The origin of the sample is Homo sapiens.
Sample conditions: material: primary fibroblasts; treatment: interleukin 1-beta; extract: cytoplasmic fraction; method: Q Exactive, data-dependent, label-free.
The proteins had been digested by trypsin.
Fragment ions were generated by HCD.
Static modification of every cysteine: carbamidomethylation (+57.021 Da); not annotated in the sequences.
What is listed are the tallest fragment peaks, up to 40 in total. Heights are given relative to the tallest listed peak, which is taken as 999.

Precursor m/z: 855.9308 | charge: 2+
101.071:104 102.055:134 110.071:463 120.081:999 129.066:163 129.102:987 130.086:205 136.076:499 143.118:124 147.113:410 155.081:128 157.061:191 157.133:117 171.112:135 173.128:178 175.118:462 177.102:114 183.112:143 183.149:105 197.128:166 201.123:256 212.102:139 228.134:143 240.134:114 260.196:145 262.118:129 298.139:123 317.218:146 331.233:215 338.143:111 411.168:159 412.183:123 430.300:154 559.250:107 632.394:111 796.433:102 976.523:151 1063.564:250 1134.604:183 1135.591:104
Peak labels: y1 +K 147.11, y2 +L 260.20, y3 +A 331.23, y4 +V 430.30, y6 +TT 632.39, y9 +TQD 976.52, y10 +S 1063.56, y11 +A 1134.60, y1-H2O 129.10, y1-NH3 130.09, b3-H2O 298.14, b5-H2O 412.18, b6-H2O 559.25, internal LGG 228.13, internal GGF 262.12, immonium Q 101.07, immonium F 120.08
Peptide matches:
#1 N[Deamidated]SLGGFASTQDTTVALK	almost certain, 99%
Monoisotopic mass: 1709.8472 Da | Mass error: -0.1 ppm | Taxon: Homo sapiens | Measured neutral mass: 1709.847 Da